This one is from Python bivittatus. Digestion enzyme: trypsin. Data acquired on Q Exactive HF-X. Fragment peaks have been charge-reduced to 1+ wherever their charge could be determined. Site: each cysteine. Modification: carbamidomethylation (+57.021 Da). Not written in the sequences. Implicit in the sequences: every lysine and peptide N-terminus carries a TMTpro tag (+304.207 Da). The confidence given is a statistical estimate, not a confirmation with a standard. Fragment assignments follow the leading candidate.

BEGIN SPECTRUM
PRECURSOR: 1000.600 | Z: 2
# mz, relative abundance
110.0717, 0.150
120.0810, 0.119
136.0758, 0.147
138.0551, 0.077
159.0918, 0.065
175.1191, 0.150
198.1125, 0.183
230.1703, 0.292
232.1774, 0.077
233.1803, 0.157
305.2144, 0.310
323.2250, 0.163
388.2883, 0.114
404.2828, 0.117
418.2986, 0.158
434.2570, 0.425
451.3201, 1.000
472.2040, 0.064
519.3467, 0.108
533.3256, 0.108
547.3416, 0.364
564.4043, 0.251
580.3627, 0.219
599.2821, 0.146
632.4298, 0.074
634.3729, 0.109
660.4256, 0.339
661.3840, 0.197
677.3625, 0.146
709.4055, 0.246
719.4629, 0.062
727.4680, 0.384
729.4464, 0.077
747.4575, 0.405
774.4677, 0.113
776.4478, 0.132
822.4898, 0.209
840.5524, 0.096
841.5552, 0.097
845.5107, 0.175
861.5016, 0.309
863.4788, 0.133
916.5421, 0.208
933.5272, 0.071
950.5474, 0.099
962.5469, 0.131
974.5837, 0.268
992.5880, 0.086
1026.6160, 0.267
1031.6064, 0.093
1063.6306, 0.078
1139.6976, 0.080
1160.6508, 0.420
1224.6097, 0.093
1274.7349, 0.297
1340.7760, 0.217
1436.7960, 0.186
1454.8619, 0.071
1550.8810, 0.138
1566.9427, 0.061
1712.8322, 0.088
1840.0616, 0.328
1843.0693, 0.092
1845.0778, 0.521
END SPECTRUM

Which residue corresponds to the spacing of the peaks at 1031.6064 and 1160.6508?
A gap of 129.0444 fits glutamate (E), residue mass 129.0426.

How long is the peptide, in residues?
The peptide has 12 residues.

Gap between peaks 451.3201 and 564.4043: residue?
For a gap of 113.0842, the match is leucine or isoleucine (L/I), with residue mass 113.0841.

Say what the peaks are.
y1 at 451.3201 | y2 at 564.4043 | y3 at 727.4680 | y4 at 840.5524 | y6 at 1026.6160 | y7 at 1139.6976 | y9 at 1340.7760 | y11 at 1566.9427 | b1 at 434.2570 | b2 at 547.3416 | b3 at 660.4256 | b4 at 747.4575 | b5 at 861.5016 | b6 at 974.5837 | b7 at 1031.6064 | b8 at 1160.6508 | b10 at 1436.7960 | b4-H2O at 729.4464 | a2 at 519.3467 | a3 at 632.4298 | a4 at 719.4629 | immonium Y at 136.0758 | whole tag at 305.2144 | y4 13C at 841.5552

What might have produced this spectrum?
ELLSNLGEIYLK
Est. probability: 99%
Other possibilities: n/a

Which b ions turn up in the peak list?
b1, b2, b3, b4, b5, b6, b7, b8 and b10.